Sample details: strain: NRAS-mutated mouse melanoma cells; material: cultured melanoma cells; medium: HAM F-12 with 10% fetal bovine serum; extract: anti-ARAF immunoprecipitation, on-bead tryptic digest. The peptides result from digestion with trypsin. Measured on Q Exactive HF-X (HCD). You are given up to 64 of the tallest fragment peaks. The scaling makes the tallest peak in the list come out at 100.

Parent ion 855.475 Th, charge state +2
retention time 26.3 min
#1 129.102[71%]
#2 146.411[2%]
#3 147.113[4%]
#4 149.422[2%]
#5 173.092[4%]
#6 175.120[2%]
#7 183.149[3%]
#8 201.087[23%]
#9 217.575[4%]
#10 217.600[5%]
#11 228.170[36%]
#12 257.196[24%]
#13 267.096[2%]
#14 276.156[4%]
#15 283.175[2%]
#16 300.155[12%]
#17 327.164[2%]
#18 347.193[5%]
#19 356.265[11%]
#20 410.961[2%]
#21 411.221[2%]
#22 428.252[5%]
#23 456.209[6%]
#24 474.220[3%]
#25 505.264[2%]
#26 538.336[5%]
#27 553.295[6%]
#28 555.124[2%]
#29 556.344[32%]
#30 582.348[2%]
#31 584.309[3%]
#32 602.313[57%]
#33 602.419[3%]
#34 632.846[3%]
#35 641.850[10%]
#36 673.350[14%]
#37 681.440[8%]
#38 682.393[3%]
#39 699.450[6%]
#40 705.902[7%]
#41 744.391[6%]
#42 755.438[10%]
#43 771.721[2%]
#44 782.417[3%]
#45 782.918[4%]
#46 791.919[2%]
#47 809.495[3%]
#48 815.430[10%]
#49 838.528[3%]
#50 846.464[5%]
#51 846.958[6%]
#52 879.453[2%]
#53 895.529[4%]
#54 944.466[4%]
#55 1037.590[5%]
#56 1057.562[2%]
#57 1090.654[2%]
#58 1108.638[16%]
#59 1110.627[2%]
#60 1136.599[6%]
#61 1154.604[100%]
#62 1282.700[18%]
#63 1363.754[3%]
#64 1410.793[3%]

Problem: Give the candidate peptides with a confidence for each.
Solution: AEVKKPLEAAAPGTAEK
Confidence: 99%

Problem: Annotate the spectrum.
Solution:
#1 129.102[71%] y1-H2O
#2 146.411[2%] none
#3 147.113[4%] y1
#4 149.422[2%] none
#5 173.092[4%] a2
#6 175.120[2%] none
#7 183.149[3%] none
#8 201.087[23%] b2
#9 217.575[4%] none
#10 217.600[5%] none
#11 228.170[36%] int VK
#12 257.196[24%] int KK
#13 267.096[2%] none
#14 276.156[4%] y2
#15 283.175[2%] none
#16 300.155[12%] b3
#17 327.164[2%] int APGT
#18 347.193[5%] y3
#19 356.265[11%] int VKK
#20 410.961[2%] none
#21 411.221[2%] b4-NH3
#22 428.252[5%] b4
#23 456.209[6%] int PGTAE
#24 474.220[3%] none
#25 505.264[2%] y5
#26 538.336[5%] b5-H2O
#27 553.295[6%] int PLEAAA
#28 555.124[2%] none
#29 556.344[32%] b5
#30 582.348[2%] none
#31 584.309[3%] y6-H2O
#32 602.313[57%] y6
#33 602.419[3%] none
#34 632.846[3%] y13-H2O(2+)
#35 641.850[10%] y13(2+)
#36 673.350[14%] y7
#37 681.440[8%] none
#38 682.393[3%] b14(2+)
#39 699.450[6%] none
#40 705.902[7%] y14(2+)
#41 744.391[6%] y8
#42 755.438[10%] y15(2+)
#43 771.721[2%] none
#44 782.417[3%] b16(2+)
#45 782.918[4%] b16(2+) 13C
#46 791.919[2%] none
#47 809.495[3%] none
#48 815.430[10%] y9
#49 838.528[3%] none
#50 846.464[5%] parent-H2O(2+)
#51 846.958[6%] parent-NH3(2+)
#52 879.453[2%] none
#53 895.529[4%] b8
#54 944.466[4%] y10
#55 1037.590[5%] b10
#56 1057.562[2%] y11
#57 1090.654[2%] none
#58 1108.638[16%] b11
#59 1110.627[2%] none
#60 1136.599[6%] y12-H2O
#61 1154.604[100%] y12
#62 1282.700[18%] y13
#63 1363.754[3%] b14
#64 1410.793[3%] y14

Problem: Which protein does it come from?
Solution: Serpin H1 (Serpinh1, P19324), residues 18 to 34.